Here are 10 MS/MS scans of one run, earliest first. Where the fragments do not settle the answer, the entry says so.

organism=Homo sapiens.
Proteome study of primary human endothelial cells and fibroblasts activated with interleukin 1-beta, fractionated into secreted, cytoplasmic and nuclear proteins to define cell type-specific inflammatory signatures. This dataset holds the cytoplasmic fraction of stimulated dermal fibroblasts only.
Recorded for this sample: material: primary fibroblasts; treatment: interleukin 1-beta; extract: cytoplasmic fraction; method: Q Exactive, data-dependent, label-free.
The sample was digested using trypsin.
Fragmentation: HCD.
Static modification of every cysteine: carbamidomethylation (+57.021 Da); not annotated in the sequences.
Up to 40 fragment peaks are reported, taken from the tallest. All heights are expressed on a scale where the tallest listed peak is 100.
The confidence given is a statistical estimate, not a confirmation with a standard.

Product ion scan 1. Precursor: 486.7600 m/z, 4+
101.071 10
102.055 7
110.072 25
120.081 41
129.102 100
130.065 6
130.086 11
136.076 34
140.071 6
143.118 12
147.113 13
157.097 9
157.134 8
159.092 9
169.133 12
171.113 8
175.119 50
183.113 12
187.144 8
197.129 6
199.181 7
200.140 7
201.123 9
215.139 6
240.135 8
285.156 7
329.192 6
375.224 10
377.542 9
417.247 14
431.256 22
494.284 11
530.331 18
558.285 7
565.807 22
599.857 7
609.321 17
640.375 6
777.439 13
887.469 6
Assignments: 175.119 [y1] | 431.256 [y7^2] | 565.807 [y10^2] | 377.542 [y10^3] | 609.321 [y11^2] | 157.097 [b2] | 285.156 [b3] | 129.102 [a2] | 183.113 [internal-IS-H2O] | 187.144 [internal-TI-CO] | 197.129 [internal-TI-H2O] | 201.123 [internal-IS] | 215.139 [internal-TI] | 101.071 [imm(Q)] | 102.055 [imm(E)] | 120.081 [imm(F)]
Potential peptides:
* GVQVETISPGDGRTFPKR (confidence 0.90)
PTMs: none
Molecular formula: C84H138N26O27
Precursor mass error: -5.9 ppm
Matched intensity: 56%
Protein's organism: Homo sapiens

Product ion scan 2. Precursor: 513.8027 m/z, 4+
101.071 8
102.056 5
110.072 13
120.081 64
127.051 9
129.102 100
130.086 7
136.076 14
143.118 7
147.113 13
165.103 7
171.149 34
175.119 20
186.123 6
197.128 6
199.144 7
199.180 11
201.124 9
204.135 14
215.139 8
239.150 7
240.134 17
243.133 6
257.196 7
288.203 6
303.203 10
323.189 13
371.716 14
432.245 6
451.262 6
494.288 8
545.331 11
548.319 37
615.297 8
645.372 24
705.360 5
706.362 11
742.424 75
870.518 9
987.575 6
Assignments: 175.119 [y1] | 288.203 [y2] | 451.262 [y3] | 548.319 [y4] | 645.372 [y5] | 323.189 [y5^2] | 742.424 [y6] | 371.716 [y6^2] | 870.518 [y7] | 432.245 [y14^4] | 199.144 [b2] | 171.149 [a2] | 215.139 [internal-EL-CO] | 243.133 [internal-EL] | 257.196 [internal-KK] | 101.071 [imm(Q)] | 102.056 [imm(E)] | 136.076 [imm(Y)]
Potential peptides:
* VVKELEDLQKKPPPYLR (confidence 0.99)
PTMs: none
Molecular formula: C95H158N24O26
Precursor mass error: +1.8 ppm
Matched intensity: 46%
Protein's organism: Homo sapiens

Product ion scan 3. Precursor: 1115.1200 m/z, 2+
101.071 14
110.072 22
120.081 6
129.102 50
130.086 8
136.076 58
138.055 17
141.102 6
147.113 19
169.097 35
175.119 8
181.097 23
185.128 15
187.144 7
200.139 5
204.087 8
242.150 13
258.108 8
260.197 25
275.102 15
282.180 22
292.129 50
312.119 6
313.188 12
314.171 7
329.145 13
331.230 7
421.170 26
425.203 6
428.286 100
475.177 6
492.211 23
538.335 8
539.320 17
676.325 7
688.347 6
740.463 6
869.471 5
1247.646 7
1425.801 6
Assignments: 147.113 [y1] | 260.197 [y2] | 331.230 [y3] | 428.286 [y4] | 740.463 [y7] | 292.129 [b2] | 421.170 [b3] | 492.211 [b4] | 676.325 [b6] | 1247.646 [b12] | 688.347 [b13^2] | 129.102 [y1-H2O] | 130.086 [y1-NH3] | 539.320 [y5-NH3] | 275.102 [b2-NH3] | 475.177 [b4-NH3] | 141.102 [internal-PA-CO] | 169.097 [internal-PA] | 185.128 [internal-AL] | 200.139 [internal-AK] | 242.150 [internal-QI] | 258.108 [internal-QE] | 282.180 [internal-PAL] | 313.188 [internal-AQI] | 314.171 [internal-EAL] | 329.145 [internal-QEA] | 101.071 [imm(Q)] | 136.076 [imm(Y)]
Potential peptides:
* YQEALAKGDVTAQIALQPALK selected as M+1 (confidence 0.90)
PTMs: none
Molecular formula: C100H166N26O31
Matched intensity: 83%
Protein's organism: Homo sapiens

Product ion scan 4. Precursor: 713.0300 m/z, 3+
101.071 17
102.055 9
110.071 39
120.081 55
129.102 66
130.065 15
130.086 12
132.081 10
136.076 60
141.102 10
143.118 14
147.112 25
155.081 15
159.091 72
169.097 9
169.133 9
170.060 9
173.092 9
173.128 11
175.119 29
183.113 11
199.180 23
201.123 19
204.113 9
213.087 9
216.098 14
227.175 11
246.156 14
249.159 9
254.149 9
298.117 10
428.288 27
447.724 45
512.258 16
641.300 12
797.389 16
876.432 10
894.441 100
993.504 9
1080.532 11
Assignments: 175.119 [y1] | 246.156 [y2] | 512.258 [y4] | 641.300 [y5] | 797.389 [y7] | 894.441 [y8] | 447.724 [y8^2] | 993.504 [y9] | 1080.532 [y10] | 227.175 [b2] | 876.432 [y8-H2O] | 199.180 [a2] | 155.081 [internal-PG] | 173.128 [internal-LS-CO] | 183.113 [internal-LS-H2O] | 201.123 [internal-LS] | 254.149 [internal-VPG] | 101.071 [imm(Q)] | 102.055 [imm(E)] | 110.071 [imm(H)] | 159.091 [imm(W)]
Potential peptides:
* ILWQGTEDLSVPGVEHEAR selected as M+1 (confidence 0.90)
PTMs: none
Molecular formula: C94H146N26O31
Matched intensity: 57%
Protein's organism: Homo sapiens

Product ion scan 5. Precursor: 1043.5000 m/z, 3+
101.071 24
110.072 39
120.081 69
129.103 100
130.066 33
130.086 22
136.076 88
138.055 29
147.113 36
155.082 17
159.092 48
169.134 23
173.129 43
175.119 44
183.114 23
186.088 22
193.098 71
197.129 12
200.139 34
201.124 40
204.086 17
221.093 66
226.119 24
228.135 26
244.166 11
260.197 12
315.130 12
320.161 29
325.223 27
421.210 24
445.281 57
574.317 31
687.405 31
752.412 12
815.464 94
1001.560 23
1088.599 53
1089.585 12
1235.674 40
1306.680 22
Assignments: 147.113 [y1] | 260.197 [y2] | 445.281 [y4] | 574.317 [y5] | 687.405 [y6] | 815.464 [y8] | 1001.560 [y10] | 1088.599 [y11] | 1235.674 [y12] | 221.093 [b2] | 320.161 [b3] | 421.210 [b4] | 129.103 [y1-H2O] | 130.086 [y1-NH3] | 193.098 [a2] | 169.134 [internal-PV-CO] | 173.129 [internal-VT-CO] | 183.114 [internal-VT-H2O] | 186.088 [internal-QG] | 197.129 [internal-PV] | 201.124 [internal-VT] | 228.135 [internal-VGA] | 315.130 [internal-EGQ] | 325.223 [internal-PVK] | 101.071 [imm(Q)] | 120.081 [imm(F)] | 136.076 [imm(Y)] | 159.092 [imm(W)]
Potential peptides:
* GYVTPVKNQGQCGSCWAFSSVGALEGQLK (confidence 0.90)
PTMs: only the fixed ones
Molecular formula: C136H210N38O43S2
Precursor mass error: -2.4 ppm
Matched intensity: 80%
Protein's organism: Homo sapiens

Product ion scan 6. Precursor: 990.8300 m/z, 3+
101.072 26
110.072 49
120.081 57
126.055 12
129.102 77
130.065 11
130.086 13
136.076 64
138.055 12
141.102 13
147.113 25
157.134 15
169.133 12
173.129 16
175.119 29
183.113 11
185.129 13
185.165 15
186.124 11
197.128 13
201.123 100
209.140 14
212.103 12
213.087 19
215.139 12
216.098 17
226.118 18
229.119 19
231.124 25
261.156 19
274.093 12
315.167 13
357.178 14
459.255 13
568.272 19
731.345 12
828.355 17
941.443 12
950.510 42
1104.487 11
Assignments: 147.113 [y1] | 261.156 [y2] | 568.272 [y5] | 828.355 [y7] | 941.443 [y8] | 229.119 [b2] | 357.178 [b3] | 129.102 [y1-H2O] | 130.086 [y1-NH3] | 201.123 [a2] | 315.167 [internal-TNV] | 101.072 [imm(Q)] | 110.072 [imm(H)] | 136.076 [imm(Y)]
Potential peptides:
* DIQTNVYIKHPVSLEQYLMEGSYNK selected as M+1 (confidence 0.90)
PTMs: none
Molecular formula: C133H205N33O42S
Matched intensity: 51%
Protein's organism: Homo sapiens

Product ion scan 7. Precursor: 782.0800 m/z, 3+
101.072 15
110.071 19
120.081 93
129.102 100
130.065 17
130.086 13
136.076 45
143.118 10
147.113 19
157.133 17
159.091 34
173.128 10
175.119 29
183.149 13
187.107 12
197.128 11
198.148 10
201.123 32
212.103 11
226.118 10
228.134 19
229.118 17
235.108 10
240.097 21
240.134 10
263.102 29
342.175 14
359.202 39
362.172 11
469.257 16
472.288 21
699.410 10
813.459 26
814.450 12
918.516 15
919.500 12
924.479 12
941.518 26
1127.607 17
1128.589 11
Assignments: 175.119 [y1] | 359.202 [y3] | 472.288 [y4] | 699.410 [y6] | 813.459 [y7] | 941.518 [y8] | 1127.607 [y9] | 263.102 [b2] | 362.172 [b3] | 342.175 [y3-NH3] | 228.134 [y4-NH3^2] | 918.516 [y15-H2O^2] | 235.108 [a2] | 201.123 [internal-VQ(deam)-CO] | 229.118 [internal-VQ(deam)] | 101.072 [imm(Q)] | 120.081 [imm(F)] | 159.091 [imm(W)]
Potential peptides:
* FDVQ(deam)LKDLEKWQNNLLPSR (confidence 0.85)
* FDVQLKDLEKWQNNLLPSR selected as M+1 (confidence 0.10)
The 1 Da shift has two readings: isotope or deamidation.
PTMs: deamidation on Q4
Molecular formula: C106H166N28O32
Precursor mass error: -1.8 ppm
Matched intensity: 53%
Protein's organism: Homo sapiens

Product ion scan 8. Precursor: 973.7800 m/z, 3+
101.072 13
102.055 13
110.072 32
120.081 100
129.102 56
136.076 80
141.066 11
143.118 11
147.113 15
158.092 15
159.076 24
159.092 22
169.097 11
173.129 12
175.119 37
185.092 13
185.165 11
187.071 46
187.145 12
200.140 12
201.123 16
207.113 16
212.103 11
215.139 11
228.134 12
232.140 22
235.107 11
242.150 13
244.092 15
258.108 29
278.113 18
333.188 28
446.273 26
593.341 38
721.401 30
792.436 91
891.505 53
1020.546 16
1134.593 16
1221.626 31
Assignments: 175.119 [y1] | 232.140 [y2] | 333.188 [y3] | 446.273 [y4] | 593.341 [y5] | 721.401 [y6] | 792.436 [y7] | 891.505 [y8] | 1020.546 [y9] | 1134.593 [y10] | 1221.626 [y11] | 187.071 [b2] | 258.108 [b3] | 158.092 [y1-NH3] | 159.076 [a2] | 187.145 [internal-LT-CO] | 200.140 [internal-NL-CO] | 207.113 [internal-AY-CO] | 215.139 [internal-LT] | 228.134 [internal-NL] | 235.107 [internal-AY] | 244.092 [internal-NE] | 278.113 [internal-YN] | 101.072 [imm(Q)] | 102.055 [imm(E)] | 110.072 [imm(H)] | 120.081 [imm(F)] | 136.076 [imm(Y)]
Potential peptides:
* GEAYNLFEHNCNTFSNEVAQFLTGR selected as M+1 (confidence 0.85)
PTMs: only the fixed ones
Molecular formula: C127H184N36O42S
Matched intensity: 81%
Protein's organism: Homo sapiens

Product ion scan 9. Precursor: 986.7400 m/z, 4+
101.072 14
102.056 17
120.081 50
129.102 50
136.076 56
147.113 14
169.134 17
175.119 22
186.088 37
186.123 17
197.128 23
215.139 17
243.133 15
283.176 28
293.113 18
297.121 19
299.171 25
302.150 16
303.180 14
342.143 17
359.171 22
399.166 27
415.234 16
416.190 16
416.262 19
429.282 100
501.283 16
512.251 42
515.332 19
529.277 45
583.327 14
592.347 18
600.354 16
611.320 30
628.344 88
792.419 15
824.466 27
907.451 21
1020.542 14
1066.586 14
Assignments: 147.113 [y1] | 429.282 [y4] | 592.347 [y5] | 792.419 [y7] | 907.451 [y8] | 1020.542 [y9] | 359.171 [b3] | 416.190 [b4] | 529.277 [b5] | 628.344 [b6] | 824.466 [b8] | 1066.586 [b10] | 129.102 [y1-H2O] | 342.143 [b3-NH3] | 399.166 [b4-NH3] | 512.251 [b5-NH3] | 611.320 [b6-NH3] | 501.283 [a5] | 169.134 [internal-VP-CO] | 186.088 [internal-QG] | 186.123 [internal-GK] | 197.128 [internal-VP] | 215.139 [internal-IT] | 243.133 [internal-LE] | 283.176 [internal-PGK] | 293.113 [internal-YE] | 299.171 [internal-GQL] | 302.150 [internal-PFG] | 415.234 [internal-PFGL] | 101.072 [imm(Q)] | 102.056 [imm(E)] | 120.081 [imm(F)] | 136.076 [imm(Y)]
Potential peptides:
* NPFGLVPVLEN(deam)SQGQLIYESAITCEYLDEAYPGKK (confidence 0.25)
* NPFGLVPVLENSQGQLIYESAITCEYLDEAYPGKK selected as M+1 (confidence 0.25)
* NPFGLVPVLENSQ(deam)GQLIYESAITCEYLDEAYPGKK (confidence 0.20)
* NPFGLVPVLENSQGQ(deam)LIYESAITCEYLDEAYPGKK (confidence 0.20)
Protein's organism: Homo sapiens

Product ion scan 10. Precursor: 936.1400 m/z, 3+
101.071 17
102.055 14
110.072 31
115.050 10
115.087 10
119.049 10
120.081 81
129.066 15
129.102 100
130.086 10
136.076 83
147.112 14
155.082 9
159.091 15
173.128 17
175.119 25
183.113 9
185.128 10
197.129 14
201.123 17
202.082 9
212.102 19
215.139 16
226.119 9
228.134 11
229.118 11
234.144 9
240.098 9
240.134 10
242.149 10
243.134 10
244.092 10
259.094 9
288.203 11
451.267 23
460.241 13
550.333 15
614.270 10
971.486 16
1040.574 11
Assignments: 175.119 [y1] | 288.203 [y2] | 451.267 [y3] | 550.333 [y4] | 1040.574 [y8] | 212.102 [b2-H2O] | 101.071 [a1] | 120.081 [imm(F)] | 136.076 [imm(Y)]
Potential peptides:
* QTSVADLLASFNDQSTSDYLVVYLR selected as M+1 (confidence 0.60)